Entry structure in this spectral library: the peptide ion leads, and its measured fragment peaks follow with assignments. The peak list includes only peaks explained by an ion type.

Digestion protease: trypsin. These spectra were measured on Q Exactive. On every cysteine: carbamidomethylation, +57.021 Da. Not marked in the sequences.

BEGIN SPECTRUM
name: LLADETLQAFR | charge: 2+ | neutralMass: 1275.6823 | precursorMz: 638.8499
          mz  rel_int (%)          Ion
     120.081           23       imm. F
     175.119           10           y1
     185.128            7      int. LA
     199.181           97           a2
     227.176           54           b2
     322.188            7           y2
     393.224            9           y3
     521.285           13           y4
     634.365           14           y5
     735.422           24           y6
     864.459           21           y7
     979.485           32           y8
    1050.524          100           y9
    1163.598            9          y10
END SPECTRUM
Assignment confidence: confident